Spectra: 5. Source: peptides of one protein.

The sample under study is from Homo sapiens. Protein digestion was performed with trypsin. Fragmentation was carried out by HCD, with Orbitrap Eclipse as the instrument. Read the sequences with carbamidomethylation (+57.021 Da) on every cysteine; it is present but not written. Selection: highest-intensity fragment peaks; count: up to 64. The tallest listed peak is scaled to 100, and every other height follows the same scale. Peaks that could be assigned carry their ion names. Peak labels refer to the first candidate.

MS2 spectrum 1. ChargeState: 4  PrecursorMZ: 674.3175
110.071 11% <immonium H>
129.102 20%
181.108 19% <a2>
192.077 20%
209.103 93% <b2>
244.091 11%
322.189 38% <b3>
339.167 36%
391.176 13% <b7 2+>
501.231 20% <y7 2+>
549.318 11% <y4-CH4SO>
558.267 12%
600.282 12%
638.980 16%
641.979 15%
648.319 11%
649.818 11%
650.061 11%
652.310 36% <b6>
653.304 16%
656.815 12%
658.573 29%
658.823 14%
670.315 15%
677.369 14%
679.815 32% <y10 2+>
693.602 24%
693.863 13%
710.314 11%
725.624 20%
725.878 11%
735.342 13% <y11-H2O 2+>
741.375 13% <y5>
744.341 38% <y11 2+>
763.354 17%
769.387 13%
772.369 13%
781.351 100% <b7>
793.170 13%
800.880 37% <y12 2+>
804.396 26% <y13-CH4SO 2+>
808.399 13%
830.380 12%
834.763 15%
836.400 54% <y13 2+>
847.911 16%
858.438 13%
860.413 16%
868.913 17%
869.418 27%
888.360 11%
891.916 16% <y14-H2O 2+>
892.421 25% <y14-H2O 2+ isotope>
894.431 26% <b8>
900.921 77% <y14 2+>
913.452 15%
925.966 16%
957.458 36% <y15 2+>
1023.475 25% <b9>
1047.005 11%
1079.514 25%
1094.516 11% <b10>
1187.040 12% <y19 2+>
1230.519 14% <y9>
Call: AHLSENELEALEKNDMEQM(ox)KYR
Confidence: 95%
Next best: AHLSENELEALEKNDM(ox)EQMKYR - 5%
The fragments leave the site open.

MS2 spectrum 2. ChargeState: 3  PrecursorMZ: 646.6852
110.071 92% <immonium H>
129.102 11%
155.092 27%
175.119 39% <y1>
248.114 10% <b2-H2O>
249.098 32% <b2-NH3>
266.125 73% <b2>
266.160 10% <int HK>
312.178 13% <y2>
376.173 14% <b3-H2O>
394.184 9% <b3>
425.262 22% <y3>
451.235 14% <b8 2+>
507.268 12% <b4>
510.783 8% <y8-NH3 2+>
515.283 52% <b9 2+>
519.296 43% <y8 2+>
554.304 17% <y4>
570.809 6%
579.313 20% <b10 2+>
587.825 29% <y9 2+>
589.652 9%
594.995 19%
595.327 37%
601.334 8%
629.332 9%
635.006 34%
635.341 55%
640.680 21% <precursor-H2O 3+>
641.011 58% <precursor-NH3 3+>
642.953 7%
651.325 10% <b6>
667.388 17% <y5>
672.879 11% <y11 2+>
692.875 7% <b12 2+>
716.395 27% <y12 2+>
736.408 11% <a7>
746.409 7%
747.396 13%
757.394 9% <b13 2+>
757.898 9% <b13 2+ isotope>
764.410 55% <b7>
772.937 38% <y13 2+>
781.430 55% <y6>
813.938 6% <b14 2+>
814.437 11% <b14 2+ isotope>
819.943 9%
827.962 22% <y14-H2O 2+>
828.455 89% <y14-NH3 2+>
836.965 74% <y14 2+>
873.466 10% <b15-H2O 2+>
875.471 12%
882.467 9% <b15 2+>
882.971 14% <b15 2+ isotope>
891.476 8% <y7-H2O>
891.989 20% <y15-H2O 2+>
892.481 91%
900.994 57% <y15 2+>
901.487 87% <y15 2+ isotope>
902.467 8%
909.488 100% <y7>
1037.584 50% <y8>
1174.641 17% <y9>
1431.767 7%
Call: HQQLSGLHKQNLEIHR
Confidence: 99%

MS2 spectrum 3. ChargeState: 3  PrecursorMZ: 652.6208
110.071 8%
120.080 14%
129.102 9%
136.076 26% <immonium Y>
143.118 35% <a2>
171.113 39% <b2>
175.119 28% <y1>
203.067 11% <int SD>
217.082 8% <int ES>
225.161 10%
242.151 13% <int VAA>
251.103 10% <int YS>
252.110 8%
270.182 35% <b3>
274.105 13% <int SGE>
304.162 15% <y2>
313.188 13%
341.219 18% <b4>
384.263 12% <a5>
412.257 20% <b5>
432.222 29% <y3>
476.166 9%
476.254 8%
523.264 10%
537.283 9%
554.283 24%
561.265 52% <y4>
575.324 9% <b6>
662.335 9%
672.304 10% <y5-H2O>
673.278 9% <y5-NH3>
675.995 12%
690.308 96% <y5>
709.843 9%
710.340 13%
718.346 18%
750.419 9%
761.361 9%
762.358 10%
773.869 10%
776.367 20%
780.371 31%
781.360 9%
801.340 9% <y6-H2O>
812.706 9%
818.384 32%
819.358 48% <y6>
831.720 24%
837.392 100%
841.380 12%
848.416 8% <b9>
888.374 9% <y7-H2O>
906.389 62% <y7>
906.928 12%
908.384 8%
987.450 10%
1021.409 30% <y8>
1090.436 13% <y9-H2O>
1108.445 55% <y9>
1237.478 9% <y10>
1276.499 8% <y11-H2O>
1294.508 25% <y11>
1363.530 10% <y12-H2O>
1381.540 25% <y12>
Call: GLVAAYSGESDSEEEQER
Confidence: 99%

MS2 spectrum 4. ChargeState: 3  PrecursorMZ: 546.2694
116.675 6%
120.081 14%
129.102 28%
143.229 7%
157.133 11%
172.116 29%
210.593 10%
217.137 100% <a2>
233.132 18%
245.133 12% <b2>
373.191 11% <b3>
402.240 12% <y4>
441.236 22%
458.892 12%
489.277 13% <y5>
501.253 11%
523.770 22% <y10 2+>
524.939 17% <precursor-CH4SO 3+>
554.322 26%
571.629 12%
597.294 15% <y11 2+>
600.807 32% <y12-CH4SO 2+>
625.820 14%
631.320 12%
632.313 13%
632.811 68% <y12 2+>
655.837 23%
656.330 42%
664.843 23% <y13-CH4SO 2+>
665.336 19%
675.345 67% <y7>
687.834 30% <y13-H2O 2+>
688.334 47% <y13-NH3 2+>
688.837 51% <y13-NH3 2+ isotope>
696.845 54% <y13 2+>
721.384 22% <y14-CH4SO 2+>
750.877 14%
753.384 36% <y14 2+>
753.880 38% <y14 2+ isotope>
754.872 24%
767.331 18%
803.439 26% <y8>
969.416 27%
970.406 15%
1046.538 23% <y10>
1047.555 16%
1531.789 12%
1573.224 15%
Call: MLQAM(ox)GWKEGSGLGR
Confidence: 99%

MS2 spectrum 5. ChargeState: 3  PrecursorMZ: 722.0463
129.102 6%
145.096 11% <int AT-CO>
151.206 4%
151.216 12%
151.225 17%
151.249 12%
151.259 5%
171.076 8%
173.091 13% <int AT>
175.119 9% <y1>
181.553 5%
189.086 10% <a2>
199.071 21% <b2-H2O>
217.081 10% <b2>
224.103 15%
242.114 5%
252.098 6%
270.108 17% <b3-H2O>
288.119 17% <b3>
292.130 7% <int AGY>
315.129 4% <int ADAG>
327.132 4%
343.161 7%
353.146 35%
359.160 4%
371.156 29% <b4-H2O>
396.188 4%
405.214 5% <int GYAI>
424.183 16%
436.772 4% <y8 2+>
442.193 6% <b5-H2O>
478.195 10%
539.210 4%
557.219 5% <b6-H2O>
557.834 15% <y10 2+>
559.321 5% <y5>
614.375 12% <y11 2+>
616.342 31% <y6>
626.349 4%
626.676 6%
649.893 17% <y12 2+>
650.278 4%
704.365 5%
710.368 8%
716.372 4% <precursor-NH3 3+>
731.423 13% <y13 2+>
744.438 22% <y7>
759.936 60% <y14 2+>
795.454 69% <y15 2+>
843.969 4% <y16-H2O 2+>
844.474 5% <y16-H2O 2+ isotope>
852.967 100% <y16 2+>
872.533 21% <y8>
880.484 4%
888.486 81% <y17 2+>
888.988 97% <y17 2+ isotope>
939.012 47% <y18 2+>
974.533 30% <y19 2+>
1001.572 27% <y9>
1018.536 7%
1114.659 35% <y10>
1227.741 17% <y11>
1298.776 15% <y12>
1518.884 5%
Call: ESATADAGYAILEKKGALAER
Confidence: 99%

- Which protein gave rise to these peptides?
  RNA-binding protein 10 (RBM10, P98175).

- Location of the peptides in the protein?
  ESATADAGYAILEKKGALAER (686-706), GLVAAYSGESDSEEEQER (727-744), HQQLSGLHKQNLEIHR (777-792), AHLSENELEALEKNDMEQMKYR (794-815), MLQAMGWKEGSGLGR (865-879).

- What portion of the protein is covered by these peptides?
  92 of 930 residues covered (10%).